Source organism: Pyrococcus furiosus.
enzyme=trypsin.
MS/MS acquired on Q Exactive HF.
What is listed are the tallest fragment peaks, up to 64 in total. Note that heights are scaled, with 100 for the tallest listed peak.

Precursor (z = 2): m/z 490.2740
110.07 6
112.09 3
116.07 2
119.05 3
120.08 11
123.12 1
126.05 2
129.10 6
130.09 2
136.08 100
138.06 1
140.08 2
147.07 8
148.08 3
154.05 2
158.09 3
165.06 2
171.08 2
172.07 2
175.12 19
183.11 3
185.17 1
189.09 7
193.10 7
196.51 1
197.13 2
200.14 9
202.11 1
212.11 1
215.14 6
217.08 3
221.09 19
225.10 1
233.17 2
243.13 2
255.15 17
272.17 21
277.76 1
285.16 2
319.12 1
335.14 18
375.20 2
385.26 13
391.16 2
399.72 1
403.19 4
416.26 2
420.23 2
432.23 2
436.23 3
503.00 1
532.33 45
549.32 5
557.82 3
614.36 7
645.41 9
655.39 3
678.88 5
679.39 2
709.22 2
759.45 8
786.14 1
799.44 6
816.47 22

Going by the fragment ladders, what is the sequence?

The precursor ion (m/z 490.2740, charge 2+) has a neutral mass of 978.533 Da.

The y ladder begins at 19.018 (water plus a proton) and is read from the C-terminus:
y1 175.12: +156.10 = R
y2 272.17: +97.05 = P
y3 385.26: +113.09 = L/I
y4 532.33: +147.07 = F
y5 645.41: +113.08 = L/I
y6 759.45: +114.04 = N
y7 816.47: +57.02 = G
Subtracting the last y ion from MH+: 163.07 = Y

b series, N-terminal residue first, counted from a proton (1.007):
b2 221.09: +220.08 = tentatively G + Y, order unknown
b3 335.14: +114.05 = N

For the matched peptide, YGNIFLPR, the calculated mass is 978.529 Da. Note that the steps do not separate L from I.

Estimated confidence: 99%
Annotated peaks: y1 (175.12) | y2 (272.17) | y3 (385.26) | y4 (532.33) | y5 (645.41) | y6 (759.45) | y7 (816.47) | b2 (221.09) | b3 (335.14) | y1-NH3 (158.09) | y2-NH3 (255.15) | y7-NH3 (799.44) | a2 (193.10) | GN internal (172.07) | GNI internal (285.16) | NIF internal (375.20) | GNIF internal (432.23) | Imm-R-NH3 (112.09) | Imm-F (120.08) | Imm-Y (136.08)